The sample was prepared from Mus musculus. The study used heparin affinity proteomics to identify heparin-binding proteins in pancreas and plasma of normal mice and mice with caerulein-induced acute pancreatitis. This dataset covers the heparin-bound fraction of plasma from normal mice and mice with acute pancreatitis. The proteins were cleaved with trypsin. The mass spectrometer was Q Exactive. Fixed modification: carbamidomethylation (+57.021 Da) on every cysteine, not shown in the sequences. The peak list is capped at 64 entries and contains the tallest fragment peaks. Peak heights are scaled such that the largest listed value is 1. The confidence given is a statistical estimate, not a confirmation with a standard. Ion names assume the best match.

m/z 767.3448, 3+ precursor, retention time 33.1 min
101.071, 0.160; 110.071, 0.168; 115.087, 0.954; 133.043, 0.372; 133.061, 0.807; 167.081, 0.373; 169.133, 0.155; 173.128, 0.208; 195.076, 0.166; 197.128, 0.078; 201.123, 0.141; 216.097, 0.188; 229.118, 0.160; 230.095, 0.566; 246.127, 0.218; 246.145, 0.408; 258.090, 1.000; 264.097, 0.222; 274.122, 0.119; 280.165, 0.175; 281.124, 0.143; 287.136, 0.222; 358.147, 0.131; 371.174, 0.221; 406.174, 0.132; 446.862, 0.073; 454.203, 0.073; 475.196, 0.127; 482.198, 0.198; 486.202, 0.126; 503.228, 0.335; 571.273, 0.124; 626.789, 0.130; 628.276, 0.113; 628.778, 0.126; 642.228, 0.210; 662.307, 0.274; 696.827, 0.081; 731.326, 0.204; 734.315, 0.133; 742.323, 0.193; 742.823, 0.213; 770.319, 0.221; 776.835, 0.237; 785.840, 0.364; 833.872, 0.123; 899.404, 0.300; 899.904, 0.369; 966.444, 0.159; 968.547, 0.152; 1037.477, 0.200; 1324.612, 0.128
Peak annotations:
133.06 → y_1 +N
246.15 → y_2 +L
406.17 → y_3 +C
503.23 → y_4 +P
482.20 → b_5
642.23 → b_6 +C
770.32 → b_7 +K
966.44 → b_9 +PV
1037.48 → b_10 +A
626.79 → b_12++ +SQ
662.31 → b_13++ +A
742.32 → b_14++ +C
785.84 → b_15++ +S
899.40 → b_17++ +IN
229.12 → y_2-NH3
486.20 → y_4-NH3
776.84 → b_15-H2O++
833.87 → b_16-NH3++
454.20 → a_5
287.14 → int ASQ
371.17 → int PCL
475.20 → int CSIN
101.07 → imm Q
110.07 → imm H
133.04 → imm C(cam)
742.82 → b_14++ iso1
899.90 → b_17++ iso1
First choice: GSEAHCKPVASQACSINPCLN
Chance of being right: 0.99
Monoisotopic mass: 2299.0144 Da
Mass error: -0.8 ppm
Backbone bonds with an ion: 13 of 20
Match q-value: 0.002
From protein: Coagulation factor XII (F12, Q80YC5)
Precursor neutral mass: 2299.013 Da
Termini: one end was not made by the enzyme
Order taken from the database: G1-H5, P8-V9, S11-Q12, I16-N17